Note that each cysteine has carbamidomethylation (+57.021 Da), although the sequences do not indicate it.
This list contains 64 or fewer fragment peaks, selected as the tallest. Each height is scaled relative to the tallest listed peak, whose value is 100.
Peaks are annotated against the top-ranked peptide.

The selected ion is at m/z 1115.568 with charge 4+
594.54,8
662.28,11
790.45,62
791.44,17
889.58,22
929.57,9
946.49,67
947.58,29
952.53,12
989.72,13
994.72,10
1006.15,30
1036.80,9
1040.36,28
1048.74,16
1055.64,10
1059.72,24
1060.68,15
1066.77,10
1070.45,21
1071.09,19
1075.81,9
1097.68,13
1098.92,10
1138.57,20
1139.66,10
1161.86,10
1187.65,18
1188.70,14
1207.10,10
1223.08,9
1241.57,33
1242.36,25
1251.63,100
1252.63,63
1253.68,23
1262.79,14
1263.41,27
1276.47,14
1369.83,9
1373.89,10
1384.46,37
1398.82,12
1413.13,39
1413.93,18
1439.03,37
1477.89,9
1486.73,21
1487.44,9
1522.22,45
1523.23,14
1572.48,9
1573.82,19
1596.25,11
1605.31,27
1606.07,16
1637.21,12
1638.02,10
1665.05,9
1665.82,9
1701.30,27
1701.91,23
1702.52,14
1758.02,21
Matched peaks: 662.28 [y5] | 790.45 [y7 +GA] | 889.58 [y8 +V] | 946.49 [y9 +G] | 1187.65 [y12 +GAL] | 594.54 [y12(2+)] | 1262.79 [y23(2+)] | 1398.82 [y26(2+) +GQS] | 1070.45 [y30(3+)] | 952.53 [b8] | 1138.57 [b9 +W] | 1251.63 [b10 +I] | 1241.57 [b21(2+)] | 1413.13 [b24(2+) +PFV] | 1522.22 [b26(2+) +FA] | 1572.48 [b27(2+) +T] | 1384.46 [b38(3+)] | 1059.72 [y10 or y20-NH3(2+)] | 791.44 [y7 isotope] | 947.58 [y9 isotope] | 1139.66 [b9 isotope] | 1188.70 [y12 isotope] | 1252.63 [b10 isotope]
Sequences that fit: {"[Gln->pyro-Glu]-QLVDIERDWIPEGEGQSLYIRPFVFATEGALGVGASHQYK": "50%", "[Gln->pyro-Glu]-QLVDLERDWIPEGEGQSLYIRPFVFATEGALGVGASHQYK": "50%"}

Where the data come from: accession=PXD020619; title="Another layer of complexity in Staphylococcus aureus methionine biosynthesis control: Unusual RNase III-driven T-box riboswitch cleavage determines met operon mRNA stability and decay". Species: Staphylococcus aureus subsp. aureus str. Newman. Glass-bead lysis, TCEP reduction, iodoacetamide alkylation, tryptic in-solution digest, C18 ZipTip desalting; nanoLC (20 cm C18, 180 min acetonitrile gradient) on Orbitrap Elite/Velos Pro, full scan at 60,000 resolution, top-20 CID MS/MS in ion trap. The digest was prepared with trypsin. Precursor fragmentation: CID. Fragment m/z values are accurate only to about 0.5.